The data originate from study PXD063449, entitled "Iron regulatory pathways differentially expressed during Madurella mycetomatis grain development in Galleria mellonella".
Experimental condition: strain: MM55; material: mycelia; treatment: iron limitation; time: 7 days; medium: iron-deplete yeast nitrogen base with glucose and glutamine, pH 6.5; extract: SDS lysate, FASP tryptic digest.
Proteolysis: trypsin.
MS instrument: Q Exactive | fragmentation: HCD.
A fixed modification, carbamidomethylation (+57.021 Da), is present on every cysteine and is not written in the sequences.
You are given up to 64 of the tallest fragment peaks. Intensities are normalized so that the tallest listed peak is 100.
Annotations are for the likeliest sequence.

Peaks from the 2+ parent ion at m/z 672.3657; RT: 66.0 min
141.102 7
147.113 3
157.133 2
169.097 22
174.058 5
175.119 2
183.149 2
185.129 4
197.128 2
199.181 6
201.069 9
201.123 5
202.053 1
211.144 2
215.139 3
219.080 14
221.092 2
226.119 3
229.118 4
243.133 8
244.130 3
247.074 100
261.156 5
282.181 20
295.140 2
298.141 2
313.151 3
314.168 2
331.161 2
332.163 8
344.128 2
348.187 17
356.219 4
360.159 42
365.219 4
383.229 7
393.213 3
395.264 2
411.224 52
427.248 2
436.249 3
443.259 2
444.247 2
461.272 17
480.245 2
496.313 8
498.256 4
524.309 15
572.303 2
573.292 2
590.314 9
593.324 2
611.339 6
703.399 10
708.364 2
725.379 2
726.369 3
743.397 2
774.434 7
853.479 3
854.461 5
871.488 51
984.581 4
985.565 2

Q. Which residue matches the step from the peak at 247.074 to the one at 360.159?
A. The spacing of 113.085 matches leucine or isoleucine (L/I), whose residue mass is 113.084.

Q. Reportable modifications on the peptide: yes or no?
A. No, there is none to report.

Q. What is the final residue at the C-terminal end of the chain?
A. Lysine (K)

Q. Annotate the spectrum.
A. PA-CO internal at 141.102 | y1 at 147.113 | AL-CO internal at 157.133 | PA internal at 169.097 | IP-CO internal at 183.149 | AL internal at 185.129 | IS internal at 201.123 | IP internal at 211.144 | LE-CO internal at 215.139 | a2 at 219.080 | DI internal at 229.118 | LE internal at 243.133 | y2-NH3 at 244.130 | b2 at 247.074 | y2 at 261.156 | IPA internal at 282.181 | ALE internal at 314.168 | y3-NH3 at 331.161 | a3 at 332.163 | y3 at 348.187 | LEI internal at 356.219 | b3 at 360.159 | IIPA internal at 395.264 | PALE internal at 411.224 | y8 2+ at 436.249 | y4-H2O at 443.259 | y4-NH3 at 444.247 | y4 at 461.272 | PALEI internal at 524.309 | y5-H2O at 572.303 | y5-NH3 at 573.292 | y5 at 590.314 | PALEIS internal at 611.339 | y6 at 703.399 | y7 at 774.434 | y8-H2O at 853.479 | y8-NH3 at 854.461 | y8 at 871.488 | y9 at 984.581

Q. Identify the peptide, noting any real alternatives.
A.
1. MDIIPALEISNK (high)

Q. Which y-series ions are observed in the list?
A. y1, y2, y3, y4, y5, y6, y7, y8 and y9.

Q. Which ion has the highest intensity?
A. The signal at m/z 247.074 corresponds to b2, namely the first 2 residues (MD), charge 1+.